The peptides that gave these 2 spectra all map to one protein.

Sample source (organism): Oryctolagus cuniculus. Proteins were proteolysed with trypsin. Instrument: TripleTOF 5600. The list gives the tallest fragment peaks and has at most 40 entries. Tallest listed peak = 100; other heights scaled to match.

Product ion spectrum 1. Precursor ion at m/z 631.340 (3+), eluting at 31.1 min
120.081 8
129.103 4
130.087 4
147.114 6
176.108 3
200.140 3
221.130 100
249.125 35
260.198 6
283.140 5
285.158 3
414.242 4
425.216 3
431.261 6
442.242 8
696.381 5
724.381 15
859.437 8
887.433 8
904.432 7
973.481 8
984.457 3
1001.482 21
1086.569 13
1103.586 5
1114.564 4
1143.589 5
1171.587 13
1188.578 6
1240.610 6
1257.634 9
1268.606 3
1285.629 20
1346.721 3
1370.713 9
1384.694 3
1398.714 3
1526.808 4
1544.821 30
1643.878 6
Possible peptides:
  TFVPTSRPGQYNLGNIK [0.99]
Peak labels: {"120.081": "imm. F", "129.103": "y1-H2O", "130.087": "y1-NH3", "147.114": "y1", "221.130": "a2", "249.125": "b2", "260.198": "y2", "283.140": "int PGQ", "285.158": "int NLG", "431.261": "y4", "442.242": "int PTSR", "724.381": "y13++", "1086.569": "y10-NH3", "1103.586": "y10", "1346.721": "y12", "1526.808": "y14-H2O", "1544.821": "y14", "1643.878": "y15"}

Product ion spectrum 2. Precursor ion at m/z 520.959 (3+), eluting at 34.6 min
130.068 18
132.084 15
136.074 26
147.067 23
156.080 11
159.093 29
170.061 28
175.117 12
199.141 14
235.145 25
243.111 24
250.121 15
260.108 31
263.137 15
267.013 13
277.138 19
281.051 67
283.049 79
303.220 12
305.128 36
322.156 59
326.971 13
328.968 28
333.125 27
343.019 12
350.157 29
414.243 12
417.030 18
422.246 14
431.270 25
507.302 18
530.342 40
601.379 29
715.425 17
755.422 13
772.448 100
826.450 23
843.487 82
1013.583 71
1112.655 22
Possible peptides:
  WYVVGLAGNAVQKR [0.99]
Peak labels: {"136.074": "imm. Y", "159.093": "imm. W", "175.117": "y1", "243.111": "int AGN", "322.156": "a2", "350.157": "b2", "414.243": "y3-NH3", "422.246": "y8++", "431.270": "y3", "507.302": "y10++", "530.342": "y4", "601.379": "y5", "715.425": "y6", "755.422": "y7-NH3", "772.448": "y7", "826.450": "y8-NH3", "843.487": "y8", "1013.583": "y10", "1112.655": "y11"}

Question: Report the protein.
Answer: Lipocalin 2 (LCN2, G1TRW8).

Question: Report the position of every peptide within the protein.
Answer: WYVVGLAGNAVQKR (51-64), TFVPTSRPGQYNLGNIK (102-118).

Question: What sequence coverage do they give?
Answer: The peptides cover 31 of the 198 residues, i.e. 16%.